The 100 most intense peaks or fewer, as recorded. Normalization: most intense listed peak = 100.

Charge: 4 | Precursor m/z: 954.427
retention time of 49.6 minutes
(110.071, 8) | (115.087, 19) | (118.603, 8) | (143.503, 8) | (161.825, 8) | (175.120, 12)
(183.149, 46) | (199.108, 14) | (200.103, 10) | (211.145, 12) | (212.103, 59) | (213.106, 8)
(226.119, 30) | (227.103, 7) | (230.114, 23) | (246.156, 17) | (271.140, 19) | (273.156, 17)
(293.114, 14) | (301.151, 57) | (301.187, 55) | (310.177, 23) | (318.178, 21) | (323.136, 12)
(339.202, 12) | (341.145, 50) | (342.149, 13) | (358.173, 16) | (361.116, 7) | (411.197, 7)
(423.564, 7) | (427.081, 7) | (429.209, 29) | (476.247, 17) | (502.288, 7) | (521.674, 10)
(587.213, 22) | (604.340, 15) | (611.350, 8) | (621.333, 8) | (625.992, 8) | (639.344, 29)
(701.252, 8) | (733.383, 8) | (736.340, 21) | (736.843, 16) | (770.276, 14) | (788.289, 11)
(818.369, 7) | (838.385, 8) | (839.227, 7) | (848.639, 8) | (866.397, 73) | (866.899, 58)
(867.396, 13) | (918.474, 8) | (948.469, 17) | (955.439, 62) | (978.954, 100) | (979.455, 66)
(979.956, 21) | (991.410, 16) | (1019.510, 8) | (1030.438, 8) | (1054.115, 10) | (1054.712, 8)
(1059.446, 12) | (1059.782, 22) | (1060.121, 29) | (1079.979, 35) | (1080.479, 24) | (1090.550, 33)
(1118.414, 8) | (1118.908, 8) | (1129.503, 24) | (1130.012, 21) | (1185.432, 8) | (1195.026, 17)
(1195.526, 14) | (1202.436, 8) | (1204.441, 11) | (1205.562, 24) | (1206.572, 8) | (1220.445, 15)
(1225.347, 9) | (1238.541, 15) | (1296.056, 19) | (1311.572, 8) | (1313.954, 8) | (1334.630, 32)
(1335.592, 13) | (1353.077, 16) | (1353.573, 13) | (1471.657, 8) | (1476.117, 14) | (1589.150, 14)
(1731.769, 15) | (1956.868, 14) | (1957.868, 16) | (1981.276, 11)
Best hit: ASAAQPIPENMDNSMVSDPQPYHEDAASGAEKTEAR - high, 99%
Modified residues: none | Monoisotopic mass: 3813.6846 Da | Intensity explained: 73% | Backbone bonds with an ion: 22 of 35 | Species: Homo sapiens | Neutral mass: 3813.679 Da | Stretches of unproven order: A1-A3, P6-I7, P8-M11, D12-N13, S17-D18, P19-Q20, P21-Y22, S28-A30, T33-E34
Peak labels:
m/z 978.954: y18 2+
m/z 866.397: y16 2+
m/z 979.455: y18 2+ 13C
m/z 212.103: b3-H2O
m/z 866.899: y16 2+ 13C
m/z 301.151: b4
m/z 341.145: PEN internal
m/z 183.149: PI-CO internal
m/z 1079.979: y20 2+
m/z 1090.550: y11
m/z 1334.630: y13
m/z 226.119: QP internal
m/z 429.209: b5
m/z 639.344: b7
m/z 1060.121: y29 3+ 13C2
m/z 1129.503: y21 2+
m/z 1080.479: y20 2+ 13C
m/z 1205.562: y12
m/z 230.114: b3
m/z 1059.782: y29 3+ 13C
m/z 587.213: PENMD internal
m/z 1130.012: y21 2+ 13C
m/z 736.340: y14 2+
m/z 979.956: y18 2+ 13C2
m/z 271.140: AAQ internal
m/z 948.469: y9
m/z 246.156: y2
m/z 1195.026: y22 2+
m/z 476.247: y4
m/z 273.156: a4
m/z 1353.077: y25 2+
m/z 1957.868: y18 13C
m/z 358.173: y3-NH3
m/z 736.843: y14 2+ 13C
m/z 604.340: y5
m/z 1731.769: y16
m/z 1238.541: y23 2+
m/z 1195.526: y22 2+ 13C
m/z 199.108: PE-CO internal
m/z 1956.868: y18
m/z 867.396: y16 2+ 13C2
m/z 1353.573: y25 2+ 13C
m/z 342.149: PEN internal 13C
m/z 211.145: PI internal
m/z 175.120: y1
m/z 1059.446: y29 3+
m/z 339.202: QPI internal
m/z 323.136: PEN-H2O internal
m/z 200.103: AQ internal
m/z 213.106: b3-H2O 13C
m/z 110.071: H immonium
m/z 1019.510: y10
m/z 611.350: a7
m/z 733.383: y6
m/z 1471.657: y14
m/z 1206.572: y12 13C
m/z 701.252: PENMDN internal
m/z 621.333: b7-H2O
m/z 411.197: b5-H2O
m/z 227.103: PE internal
m/z 361.116: NMD internal

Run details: This sample is of Homo sapiens origin. Conditions of this sample: clinical group: histologically normal; time: adult; material: testis; extract: basic reversed-phase peptide fractionation; method: basic reversed-phase fractionation, LTQ Orbitrap Elite; fraction: 20. Proteolysis was carried out with trypsin. Note that fragmentation was by HCD.